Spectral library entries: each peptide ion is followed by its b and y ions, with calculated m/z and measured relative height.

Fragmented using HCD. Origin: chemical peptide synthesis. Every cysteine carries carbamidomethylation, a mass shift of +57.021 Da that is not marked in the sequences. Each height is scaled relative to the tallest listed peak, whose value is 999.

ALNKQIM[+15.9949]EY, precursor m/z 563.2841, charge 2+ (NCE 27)
• 941.440,999 = y7
• 185.128,583 = b2
• 668.409,520 = b6
• 182.081,500 = y1
• 815.444,489 = b7
• 458.159,406 = y3
• 555.325,281 = b5
• 944.487,260 = b8
• 827.397,229 = y6
• 311.124,166 = y2
• 408.226,166 = b7++
• 427.266,135 = b4
• 472.747,125 = b8++
• 299.171,114 = b3
• 527.766,73 = y8++
• 571.243,73 = y4
• 699.302,52 = y5
• 334.708,31 = b6++
• 471.223,21 = y7++
• 1054.524,21 = y8

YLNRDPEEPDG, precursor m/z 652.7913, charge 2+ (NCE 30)
• 288.119,999 = y3
• 1017.464,859 = b8
• 888.421,210 = b7
• 662.326,160 = b5
• 1028.428,120 = y9
• 191.066,90 = y2
• 277.155,40 = b2
• 547.299,40 = b4
• 417.162,30 = y4
• 444.714,30 = b7++
• 509.235,30 = b8++
• 759.378,20 = b6
• 914.385,20 = y8

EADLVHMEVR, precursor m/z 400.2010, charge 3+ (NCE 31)
• 336.168,999 = y5++
• 534.270,529 = y4
• 671.329,410 = y5
• 274.187,270 = y2
• 385.703,260 = y6++
• 499.758,160 = y8++
• 535.277,150 = y9++
• 403.230,130 = y3
• 175.119,90 = y1
• 770.398,90 = y6
• 442.245,80 = y7++